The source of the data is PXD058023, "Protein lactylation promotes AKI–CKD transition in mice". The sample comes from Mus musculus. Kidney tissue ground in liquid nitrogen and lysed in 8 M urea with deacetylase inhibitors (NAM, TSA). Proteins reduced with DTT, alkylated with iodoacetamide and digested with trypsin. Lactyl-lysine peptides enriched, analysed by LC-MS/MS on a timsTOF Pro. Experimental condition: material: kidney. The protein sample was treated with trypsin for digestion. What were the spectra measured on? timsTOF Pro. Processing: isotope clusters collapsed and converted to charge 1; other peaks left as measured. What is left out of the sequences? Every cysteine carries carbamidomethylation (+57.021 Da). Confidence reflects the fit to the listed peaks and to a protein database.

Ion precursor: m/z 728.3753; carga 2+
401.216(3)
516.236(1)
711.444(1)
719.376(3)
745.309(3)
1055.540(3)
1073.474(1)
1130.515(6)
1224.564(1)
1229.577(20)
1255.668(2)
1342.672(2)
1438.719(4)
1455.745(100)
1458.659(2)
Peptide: ILVGNK[hydroxyisobutyryl]NDDPER
Assignment confidence: 90%
Modified residues: hydroxyisobutyrylation on K6; Formula: C61H102N18O23; Mass error: -0.3 ppm; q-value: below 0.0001; From protein: Ras-related protein Rab-35 (Rab35, Q6PHN9); Position in protein: 116-127; Species: Mus musculus
Ions assigned:
y3	401.216
y4	516.236
y6	745.309
y8	1073.474
y9	1130.515
y10	1229.577
y11	1342.672
b6	711.444
b9	1055.540
precursor-H2O²⁺	719.376
precursor	1455.745